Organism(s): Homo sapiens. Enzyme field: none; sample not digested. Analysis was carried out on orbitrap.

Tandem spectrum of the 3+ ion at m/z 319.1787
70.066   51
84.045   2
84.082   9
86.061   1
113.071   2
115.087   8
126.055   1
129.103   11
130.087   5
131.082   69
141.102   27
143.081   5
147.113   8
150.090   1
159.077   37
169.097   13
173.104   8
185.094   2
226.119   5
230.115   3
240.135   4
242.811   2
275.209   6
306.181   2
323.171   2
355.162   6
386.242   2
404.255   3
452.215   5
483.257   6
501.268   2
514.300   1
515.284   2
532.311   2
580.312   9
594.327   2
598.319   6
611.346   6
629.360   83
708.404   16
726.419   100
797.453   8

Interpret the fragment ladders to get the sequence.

Taking the precursor at m/z 319.1787 with its charge of 3+, we get a neutral mass of 954.514 Da.

From a start of water plus a proton (19.018), the y ions read from the C-terminal end:
y1 147.113: +128.095 = K
y2 275.209: +128.096 = K
y3 404.255: +129.046 = E
y4 532.311: +128.056 = Q
y5 629.360: +97.049 = P
y6 726.419: +97.059 = P
y7 797.453: +71.034 = A
The gap from the last y ion to the whole peptide (MH+) is 158.07, which corresponds to a gap consistent with A + S, or G + T

Beginning at a proton (1.007), read the b ions from the N-terminus:
b2 159.077: +158.070 = a gap consistent with A + S, or G + T
b3 230.115: +71.038 = A

Reading, N- to C-terminus: [158.070 Da]APPQEKK (unresolved stretches are given as masses).

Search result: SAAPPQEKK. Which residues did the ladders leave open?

SA accounts for the 158.070 gap (calc. 158.069).
Peptide mass: 954.513 Da (calculated).

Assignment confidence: almost certain, 99%
Annotated peaks: 70.07 is imm. P, 84.05 is imm. E-H2O, 84.08 is imm. K-NH3, 115.09 is internal-AA-CO, 129.10 is y1-H2O, 130.09 is y1-NH3, 131.08 is a2, 141.10 is internal-AP-CO, 143.08 is internal-AA, 147.11 is y1, 159.08 is b2, 169.10 is internal-AP, 226.12 is internal-PQ, 230.12 is b3, 240.14 is internal-AAP, 242.81 is y6+++, 275.21 is y2, 306.18 is y5-H2O++, 323.17 is internal-PPQ, 355.16 is internal-PQE, 386.24 is y3-H2O, 404.26 is y3, 452.22 is internal-PPQE, 483.26 is internal-PQEK, 514.30 is y4-H2O, 515.28 is y4-NH3, 532.31 is y4, 580.31 is internal-PPQEK, 611.35 is y5-H2O, 629.36 is y5, 708.40 is y6-H2O, 726.42 is y6, 797.45 is y7